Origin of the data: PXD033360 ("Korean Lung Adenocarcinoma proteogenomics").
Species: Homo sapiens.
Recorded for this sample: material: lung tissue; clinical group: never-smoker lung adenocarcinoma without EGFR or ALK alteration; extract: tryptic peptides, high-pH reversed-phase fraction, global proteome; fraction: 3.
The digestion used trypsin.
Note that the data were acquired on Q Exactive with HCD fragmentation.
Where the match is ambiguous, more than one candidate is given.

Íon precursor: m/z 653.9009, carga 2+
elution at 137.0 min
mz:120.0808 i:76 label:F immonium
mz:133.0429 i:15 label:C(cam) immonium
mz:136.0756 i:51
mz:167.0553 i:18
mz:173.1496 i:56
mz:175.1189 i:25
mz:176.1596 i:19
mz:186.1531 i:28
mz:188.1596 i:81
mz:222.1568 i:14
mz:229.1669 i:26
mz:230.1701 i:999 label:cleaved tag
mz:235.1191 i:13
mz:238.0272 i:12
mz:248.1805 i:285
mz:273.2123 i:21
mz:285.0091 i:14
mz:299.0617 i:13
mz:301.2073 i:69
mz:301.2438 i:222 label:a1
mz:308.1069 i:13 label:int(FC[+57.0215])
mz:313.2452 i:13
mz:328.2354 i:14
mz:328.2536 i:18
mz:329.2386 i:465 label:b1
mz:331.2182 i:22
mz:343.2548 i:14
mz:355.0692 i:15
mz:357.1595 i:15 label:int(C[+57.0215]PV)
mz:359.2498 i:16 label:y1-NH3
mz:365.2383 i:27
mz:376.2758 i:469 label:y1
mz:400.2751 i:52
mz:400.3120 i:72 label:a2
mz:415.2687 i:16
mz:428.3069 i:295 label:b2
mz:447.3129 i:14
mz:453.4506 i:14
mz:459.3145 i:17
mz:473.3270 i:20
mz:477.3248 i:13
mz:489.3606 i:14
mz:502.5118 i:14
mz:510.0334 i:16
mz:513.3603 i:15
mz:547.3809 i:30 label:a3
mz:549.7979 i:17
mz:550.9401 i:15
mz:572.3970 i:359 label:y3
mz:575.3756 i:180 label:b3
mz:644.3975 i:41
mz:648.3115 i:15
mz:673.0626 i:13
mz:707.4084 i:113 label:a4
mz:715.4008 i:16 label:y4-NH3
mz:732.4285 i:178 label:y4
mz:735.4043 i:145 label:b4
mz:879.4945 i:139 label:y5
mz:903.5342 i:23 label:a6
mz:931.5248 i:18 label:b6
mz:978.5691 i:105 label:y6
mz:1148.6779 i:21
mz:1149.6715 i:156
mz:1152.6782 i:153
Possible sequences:
#1 [+229.1629]-VVFC[+57.0215]PVK[+229.1629] (98%)
PTMs: a TMT 6/10/11-plex tag on the N-terminus, carbamidomethylation on C4 and a TMT 6/10/11-plex tag on K7; Formula: C56[13C]8H105N11[15N]2O13S; Bonds covered: 5 of 6; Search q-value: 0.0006; Protein: SUMO-activating enzyme subunit 1 (SAE1, Q9UBE0); Protein's organism: Homo sapiens; Precursor neutral mass: 1305.787 Da; Order taken from the database: P5-V6